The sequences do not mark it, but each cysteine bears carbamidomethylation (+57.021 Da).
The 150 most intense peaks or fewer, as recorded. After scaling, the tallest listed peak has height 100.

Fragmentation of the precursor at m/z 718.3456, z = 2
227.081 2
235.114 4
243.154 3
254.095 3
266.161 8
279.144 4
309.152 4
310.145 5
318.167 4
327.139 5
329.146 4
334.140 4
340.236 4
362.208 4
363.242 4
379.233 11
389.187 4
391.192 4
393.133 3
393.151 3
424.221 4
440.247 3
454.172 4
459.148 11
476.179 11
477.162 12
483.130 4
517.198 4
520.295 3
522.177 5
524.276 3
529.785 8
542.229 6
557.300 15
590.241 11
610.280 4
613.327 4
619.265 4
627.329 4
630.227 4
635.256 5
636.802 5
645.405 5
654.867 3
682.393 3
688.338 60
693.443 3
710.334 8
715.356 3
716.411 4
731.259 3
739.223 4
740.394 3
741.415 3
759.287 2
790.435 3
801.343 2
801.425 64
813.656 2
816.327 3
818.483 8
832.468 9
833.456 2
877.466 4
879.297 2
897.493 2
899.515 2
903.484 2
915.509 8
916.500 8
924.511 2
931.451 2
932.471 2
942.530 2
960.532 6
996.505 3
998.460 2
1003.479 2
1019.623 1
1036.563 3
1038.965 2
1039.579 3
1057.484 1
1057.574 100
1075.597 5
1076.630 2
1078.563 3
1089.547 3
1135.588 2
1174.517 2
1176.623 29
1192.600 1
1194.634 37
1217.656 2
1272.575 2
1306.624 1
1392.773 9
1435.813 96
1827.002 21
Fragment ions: 801.425 -> y7+; 688.338 -> y6+; 557.300 -> y5+; 522.177 -> b4+; 635.256 -> b5+; 897.493 -> y8-NH3+; 1306.624 -> y11+
First choice: EDNYIIMTTAHK - 90%
Share of listed intensity explained: 19% | Bonds covered: 5 of 11 | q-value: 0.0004 | Source protein: Endoplasmic reticulum lectin 1 (Erlec1, Q8VEH8) | Protein positions: 63-74 | Species: Mus musculus | Measured neutral mass: 1434.677 Da | Order taken from the database: D2-Y4, T8-K12

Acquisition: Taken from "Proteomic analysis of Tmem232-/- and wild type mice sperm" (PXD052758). The biological source of the sample is Mus musculus. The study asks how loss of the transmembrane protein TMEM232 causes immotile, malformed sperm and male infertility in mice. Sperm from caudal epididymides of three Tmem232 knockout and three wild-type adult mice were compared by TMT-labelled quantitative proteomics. Experimental condition: material: sperm from caudal epididymis; time: 8 weeks old; multiplexed genotypes: Tmem232 knockout and wild type. Digestion of the proteins employed trypsin. The peptides were measured on timsTOF Pro. The software merged each recognised isotope cluster into one peak at charge 1.